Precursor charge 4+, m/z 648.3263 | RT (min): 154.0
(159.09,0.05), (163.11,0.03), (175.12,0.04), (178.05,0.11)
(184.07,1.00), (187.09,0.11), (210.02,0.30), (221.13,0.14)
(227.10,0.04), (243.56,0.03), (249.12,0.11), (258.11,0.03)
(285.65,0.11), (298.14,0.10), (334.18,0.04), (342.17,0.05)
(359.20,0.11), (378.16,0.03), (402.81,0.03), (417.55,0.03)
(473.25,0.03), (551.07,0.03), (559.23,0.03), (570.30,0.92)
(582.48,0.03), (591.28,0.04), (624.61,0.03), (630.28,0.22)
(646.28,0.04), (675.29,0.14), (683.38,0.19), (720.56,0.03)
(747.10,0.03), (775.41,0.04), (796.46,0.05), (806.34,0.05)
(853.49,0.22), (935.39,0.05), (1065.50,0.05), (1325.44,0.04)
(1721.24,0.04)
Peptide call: TFEPEAMEVDAAVYALGLLPNPSR
Probability correct: 0.99
Modifications: none
Elemental formula: C116H180N28O37S
Calculated mass: 2589.2785 Da
Precursor error: -0.9 ppm
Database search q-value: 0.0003
Species: Salmo salar
Fragment ions: 175.12 is y1+, 359.20 is y3+, 473.25 is y4+, 570.30 is y5+, 285.65 is y5++, 683.38 is y6+, 796.46 is y7+, 853.49 is y8+, 249.12 is b2+, 378.16 is b3+, 675.29 is b6+, 806.34 is b7+, 935.39 is b8+, 342.17 is y3-NH3+, 221.13 is a2+, 227.10 is int(EP), 258.11 is int(DAA), 298.14 is int(PEA), 334.18 is int(AVY)

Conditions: The sample was taken from Salmo salar. Sample details: material: blood plasma. Proteins were subjected to digestion with trypsin. Measurements were performed with Q Exactive as the instrument.